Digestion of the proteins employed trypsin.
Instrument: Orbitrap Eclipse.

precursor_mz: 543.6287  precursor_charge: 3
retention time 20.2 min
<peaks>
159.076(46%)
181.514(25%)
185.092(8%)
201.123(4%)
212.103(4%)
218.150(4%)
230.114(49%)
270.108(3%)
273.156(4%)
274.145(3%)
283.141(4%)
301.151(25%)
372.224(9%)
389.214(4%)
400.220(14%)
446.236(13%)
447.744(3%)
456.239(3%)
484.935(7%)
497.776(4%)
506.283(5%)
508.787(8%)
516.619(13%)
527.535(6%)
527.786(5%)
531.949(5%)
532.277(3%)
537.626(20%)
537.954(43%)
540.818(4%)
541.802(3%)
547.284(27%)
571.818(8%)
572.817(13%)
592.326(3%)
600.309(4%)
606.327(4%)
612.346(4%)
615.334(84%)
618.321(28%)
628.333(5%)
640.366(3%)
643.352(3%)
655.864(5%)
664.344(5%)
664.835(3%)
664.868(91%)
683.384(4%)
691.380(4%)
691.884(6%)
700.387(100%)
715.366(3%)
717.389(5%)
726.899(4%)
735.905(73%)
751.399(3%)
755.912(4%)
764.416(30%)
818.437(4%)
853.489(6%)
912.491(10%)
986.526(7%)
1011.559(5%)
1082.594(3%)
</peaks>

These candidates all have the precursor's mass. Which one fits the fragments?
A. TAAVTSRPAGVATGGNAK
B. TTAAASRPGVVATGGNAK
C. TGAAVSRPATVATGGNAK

C
How many b and y ions does each candidate match? 14 for A, 14 for B and 26 for C.

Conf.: confident
Identified fragments: 700.387 is y15^2; 664.868 is y14^2; 615.334 is y13^2; 735.905 is y16^2; 230.114 is b3; 159.076 is b2; 537.954 is p-NH3^3; 764.416 is y17^2; 618.321 is y7; 547.284 is y6; 301.151 is b4; 537.626 is p-H2O^3; 400.220 is b5; 446.236 is y5; 912.491 is b10; 372.224 is a5; 571.818 is y12^2; 986.526 is y11; 691.884 is y15-H2O^2 iso1; 506.283 is b11^2; 1011.559 is b11; 717.389 is y8; 655.864 is y14-H2O^2; 691.380 is y15-H2O^2; 818.437 is y9; 201.123 is y2-NH3; 726.899 is y16-H2O^2; 283.141 is b4-H2O; 212.103 is b3-H2O; 218.150 is y2; 273.156 is a4; 606.327 is y13-H2O^2; 600.309 is y7-H2O; 389.214 is y4; 447.744 is b10-H2O^2; 274.145 is y6^2; 592.326 is b13^2; 541.802 is b12^2; 1082.594 is b12; 643.352 is b7